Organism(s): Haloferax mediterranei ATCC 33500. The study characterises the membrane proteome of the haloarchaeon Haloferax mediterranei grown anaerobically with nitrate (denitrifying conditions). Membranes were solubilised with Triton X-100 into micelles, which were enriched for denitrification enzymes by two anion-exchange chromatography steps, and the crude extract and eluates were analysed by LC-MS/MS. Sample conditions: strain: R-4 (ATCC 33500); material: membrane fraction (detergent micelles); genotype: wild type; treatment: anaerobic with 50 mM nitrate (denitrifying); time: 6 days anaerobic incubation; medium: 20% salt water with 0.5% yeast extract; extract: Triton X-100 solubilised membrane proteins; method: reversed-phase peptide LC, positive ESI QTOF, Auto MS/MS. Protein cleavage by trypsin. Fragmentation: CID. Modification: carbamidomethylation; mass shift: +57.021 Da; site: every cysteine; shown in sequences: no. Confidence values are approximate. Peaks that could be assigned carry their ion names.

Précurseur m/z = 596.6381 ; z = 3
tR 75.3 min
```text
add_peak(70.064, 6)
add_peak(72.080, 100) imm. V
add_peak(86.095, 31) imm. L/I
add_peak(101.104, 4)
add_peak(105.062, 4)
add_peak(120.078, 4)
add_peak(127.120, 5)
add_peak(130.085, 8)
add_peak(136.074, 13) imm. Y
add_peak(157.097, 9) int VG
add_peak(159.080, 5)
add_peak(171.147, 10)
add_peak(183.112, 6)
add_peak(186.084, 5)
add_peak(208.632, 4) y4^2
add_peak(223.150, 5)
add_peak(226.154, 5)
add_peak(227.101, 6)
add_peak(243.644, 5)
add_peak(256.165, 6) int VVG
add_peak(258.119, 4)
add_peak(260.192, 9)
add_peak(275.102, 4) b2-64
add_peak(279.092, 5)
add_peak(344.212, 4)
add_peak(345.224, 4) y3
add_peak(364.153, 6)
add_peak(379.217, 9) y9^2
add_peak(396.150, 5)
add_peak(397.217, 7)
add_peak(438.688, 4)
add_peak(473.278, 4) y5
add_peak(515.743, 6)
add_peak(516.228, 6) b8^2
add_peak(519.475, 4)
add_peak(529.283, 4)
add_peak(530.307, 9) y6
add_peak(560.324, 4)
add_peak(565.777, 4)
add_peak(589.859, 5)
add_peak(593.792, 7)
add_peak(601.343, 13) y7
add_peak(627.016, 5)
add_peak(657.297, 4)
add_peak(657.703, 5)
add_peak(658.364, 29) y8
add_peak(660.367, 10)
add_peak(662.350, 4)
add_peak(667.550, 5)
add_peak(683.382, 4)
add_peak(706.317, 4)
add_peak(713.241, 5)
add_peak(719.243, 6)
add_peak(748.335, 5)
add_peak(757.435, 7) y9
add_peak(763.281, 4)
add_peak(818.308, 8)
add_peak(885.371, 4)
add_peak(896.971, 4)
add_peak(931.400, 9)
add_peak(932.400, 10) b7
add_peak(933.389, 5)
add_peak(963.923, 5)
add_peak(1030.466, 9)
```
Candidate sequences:
#1 (fo)-M(ox)YEHDVIVVGAGGAGLR: 70%
Measured neutral mass: 1786.892 Da